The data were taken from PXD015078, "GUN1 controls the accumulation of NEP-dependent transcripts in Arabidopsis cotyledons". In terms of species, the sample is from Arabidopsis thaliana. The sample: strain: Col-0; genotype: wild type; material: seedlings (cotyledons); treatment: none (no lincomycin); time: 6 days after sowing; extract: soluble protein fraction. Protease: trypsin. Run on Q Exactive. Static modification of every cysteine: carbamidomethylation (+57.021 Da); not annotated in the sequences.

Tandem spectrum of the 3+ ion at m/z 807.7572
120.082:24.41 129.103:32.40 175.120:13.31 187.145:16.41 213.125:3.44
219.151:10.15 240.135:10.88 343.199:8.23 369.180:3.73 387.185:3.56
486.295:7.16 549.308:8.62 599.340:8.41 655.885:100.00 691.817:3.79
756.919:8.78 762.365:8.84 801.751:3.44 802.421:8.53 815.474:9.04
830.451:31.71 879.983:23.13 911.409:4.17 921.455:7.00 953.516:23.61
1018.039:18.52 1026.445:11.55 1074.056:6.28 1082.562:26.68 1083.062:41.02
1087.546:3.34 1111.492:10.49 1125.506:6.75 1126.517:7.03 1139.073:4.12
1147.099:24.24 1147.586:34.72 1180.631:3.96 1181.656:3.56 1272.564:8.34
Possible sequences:
1. KEEEFVFSDIPERPVPSLFR: 99%
Molecular formula: C112H169N27O33
Precursor mass error: +5.0 ppm
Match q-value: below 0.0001
Order not fixed by the main ion series: S8-D9, P11-E12, P14-F19
Identified fragments: {"immonium F": 120.082, "y1": 175.120, "b2-H2O": 240.135, "b3-H2O": 369.180, "b3": 387.185, "y8++": 486.295, "y10++": 599.340, "y11++": 655.885, "y13++": 756.919, "b6": 762.365, "precursor-H2O+++": 801.751, "y7": 815.474, "y14++": 830.451, "y15++": 879.983, "y16++": 953.516, "y17++": 1018.039, "y18-NH3++": 1074.056, "y18++": 1082.562, "y18++ iso1": 1083.062, "b9": 1111.492, "y19++": 1147.099, "y10-NH3": 1180.631}